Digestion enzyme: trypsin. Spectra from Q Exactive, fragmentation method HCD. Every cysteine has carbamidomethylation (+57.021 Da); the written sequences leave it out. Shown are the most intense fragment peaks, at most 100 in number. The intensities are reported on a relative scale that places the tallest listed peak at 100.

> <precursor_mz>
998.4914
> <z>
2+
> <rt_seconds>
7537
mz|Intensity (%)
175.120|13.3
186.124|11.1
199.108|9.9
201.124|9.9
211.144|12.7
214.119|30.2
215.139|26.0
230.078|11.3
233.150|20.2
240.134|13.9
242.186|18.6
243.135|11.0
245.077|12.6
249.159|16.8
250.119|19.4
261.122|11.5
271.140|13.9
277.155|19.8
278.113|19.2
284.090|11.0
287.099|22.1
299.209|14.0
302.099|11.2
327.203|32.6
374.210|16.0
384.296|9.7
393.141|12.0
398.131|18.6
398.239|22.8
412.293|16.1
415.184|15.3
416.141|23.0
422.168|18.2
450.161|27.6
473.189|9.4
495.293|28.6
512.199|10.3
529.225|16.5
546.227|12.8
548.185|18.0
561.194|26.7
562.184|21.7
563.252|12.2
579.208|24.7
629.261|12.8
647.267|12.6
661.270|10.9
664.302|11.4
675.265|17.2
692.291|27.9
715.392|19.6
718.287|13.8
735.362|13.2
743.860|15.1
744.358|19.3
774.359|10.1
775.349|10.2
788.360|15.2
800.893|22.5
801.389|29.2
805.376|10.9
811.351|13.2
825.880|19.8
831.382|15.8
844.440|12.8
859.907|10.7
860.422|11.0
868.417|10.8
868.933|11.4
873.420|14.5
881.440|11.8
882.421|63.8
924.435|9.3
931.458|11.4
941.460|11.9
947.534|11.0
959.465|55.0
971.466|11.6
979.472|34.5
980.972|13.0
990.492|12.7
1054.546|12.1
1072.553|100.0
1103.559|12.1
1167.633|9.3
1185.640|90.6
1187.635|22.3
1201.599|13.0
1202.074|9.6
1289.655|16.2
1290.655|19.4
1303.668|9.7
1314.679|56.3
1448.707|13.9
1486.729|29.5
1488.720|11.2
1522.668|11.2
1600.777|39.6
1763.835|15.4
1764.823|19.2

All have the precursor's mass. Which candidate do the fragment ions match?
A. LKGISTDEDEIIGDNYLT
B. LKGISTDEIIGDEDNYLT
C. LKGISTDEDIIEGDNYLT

Answer: C

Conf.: 99%
Assignments: 233.150 [y2+]; 811.351 [y7+]; 924.435 [y8+]; 242.186 [b2+]; 299.209 [b3+]; 412.293 [b4+]; 715.392 [b7+]; 844.440 [b8+]; 959.465 [b9+]; 1072.553 [b10+]; 1185.640 [b11+]; 1314.679 [b12+]; 1486.729 [b14+]; 743.860 [b14++]; 1600.777 [b15+]; 800.893 [b15++]; 1763.835 [b16+]; 882.421 [b16++]; 215.139 [y2-H2O+]; 664.302 [y6-H2O+]; 941.460 [b9-H2O+]; 1054.546 [b10-H2O+]; 1167.633 [b11-H2O+]; 735.362 [b14-NH3++]; 873.420 [b16-H2O++]; 384.296 [a4+]; 284.090 [int. EGD-H2O]; 287.099 [int. GDN]; 302.099 [int. EGD]; 393.141 [int. DNY]; 415.184 [int. IEGD]; 416.141 [int. EGDN]; 450.161 [int. GDNY]; 473.189 [int. DEDI]; 744.358 [b14++ 13C]; 801.389 [b15++ 13C]